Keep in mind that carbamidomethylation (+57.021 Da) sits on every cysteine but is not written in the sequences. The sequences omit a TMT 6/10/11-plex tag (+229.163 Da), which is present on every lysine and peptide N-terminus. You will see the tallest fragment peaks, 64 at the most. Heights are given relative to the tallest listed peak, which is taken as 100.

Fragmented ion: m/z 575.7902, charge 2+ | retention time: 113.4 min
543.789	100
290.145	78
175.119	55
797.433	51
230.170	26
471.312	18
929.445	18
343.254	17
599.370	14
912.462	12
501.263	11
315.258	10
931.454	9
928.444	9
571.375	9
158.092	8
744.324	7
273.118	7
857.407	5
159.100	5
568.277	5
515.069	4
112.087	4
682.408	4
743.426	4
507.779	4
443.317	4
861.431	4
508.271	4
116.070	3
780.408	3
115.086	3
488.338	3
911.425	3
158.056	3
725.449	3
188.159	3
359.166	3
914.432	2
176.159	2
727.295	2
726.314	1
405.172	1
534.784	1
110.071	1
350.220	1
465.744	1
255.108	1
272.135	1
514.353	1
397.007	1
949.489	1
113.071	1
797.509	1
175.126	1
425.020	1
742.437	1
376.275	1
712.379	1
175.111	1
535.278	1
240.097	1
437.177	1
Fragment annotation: 175.119 y(1); 290.145 y(2); 405.172 y(3); 343.254 b(1); 471.312 b(2); 599.370 b(3); 861.431 b(5); 158.092 y(1)-NH3; 272.135 y(2)-H2O; 273.118 y(2)-NH3; 744.324 y(6)-CH4SO; 682.408 b(4)-CH4SO; 797.433 b(5)-CH4SO; 912.462 b(6)-CH4SO; 315.258 a(1); 443.317 a(2); 571.375 a(3); 543.789 p-CH4SO++; 112.087 imm R-NH3; 230.170 cleaved tag
Proposed sequence: LQQM(ox)DDR
Posterior probability: 98%
Runners-up: none
Modifications: oxidation on M4; Theoretical neutral mass: 1149.5651 Da; Explained intensity: 76%; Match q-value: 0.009; From protein: Trichohyalin-plectin-homology domain-containing protein (CHLRE_02g073500v5, A0A2K3DZY8); Residues: 230-236; Taxon: Chlamydomonas reinhardtii; Measured neutral mass: 1149.566 Da; Order not fixed by the main ion series: none

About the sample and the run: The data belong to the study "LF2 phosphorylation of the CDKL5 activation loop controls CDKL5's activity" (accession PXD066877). Sampled organism(s): Chlamydomonas reinhardtii. The sample: method: TMT 6-plex, Q Exactive Plus. For digestion, trypsin was used. Ions fragmented via HCD.